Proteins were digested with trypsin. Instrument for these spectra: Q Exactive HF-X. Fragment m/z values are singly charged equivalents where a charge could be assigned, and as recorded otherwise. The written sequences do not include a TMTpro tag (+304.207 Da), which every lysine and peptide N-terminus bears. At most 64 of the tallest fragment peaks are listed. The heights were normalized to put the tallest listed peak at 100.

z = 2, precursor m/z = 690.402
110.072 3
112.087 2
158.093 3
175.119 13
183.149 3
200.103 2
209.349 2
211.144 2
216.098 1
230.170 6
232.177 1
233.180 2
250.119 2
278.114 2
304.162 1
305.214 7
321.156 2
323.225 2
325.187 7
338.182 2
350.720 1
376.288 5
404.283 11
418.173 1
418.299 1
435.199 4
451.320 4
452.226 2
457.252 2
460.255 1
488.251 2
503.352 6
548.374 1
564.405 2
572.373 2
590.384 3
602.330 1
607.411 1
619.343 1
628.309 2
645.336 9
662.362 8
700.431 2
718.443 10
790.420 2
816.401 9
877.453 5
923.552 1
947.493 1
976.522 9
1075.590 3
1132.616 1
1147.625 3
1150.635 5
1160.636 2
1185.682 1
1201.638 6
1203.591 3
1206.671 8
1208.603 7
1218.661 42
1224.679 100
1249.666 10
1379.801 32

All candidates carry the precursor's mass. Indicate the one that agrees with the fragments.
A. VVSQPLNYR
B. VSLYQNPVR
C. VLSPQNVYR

Option A, VVSQPLNYR. b and y ions that find a matching peak: 11 for A, 3 for B and 4 for C.

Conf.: high
Ions assigned:
  1379.80 precursor
  175.12 y1
  404.28 b1
  718.44 b4
  976.52 y8
  645.34 y5-17
  662.36 y5
  325.19 internal PLN
  305.21 whole tag
  503.35 b2
  877.45 y7
  376.29 a1
  435.20 y3-17
  590.38 b3
  158.09 y1-17
  700.43 b4-18
  338.18 y2
  488.25 internal PLNY
  321.16 y2-17
  790.42 y6
  112.09 imm(R-17)
  452.23 y3
  572.37 b3-18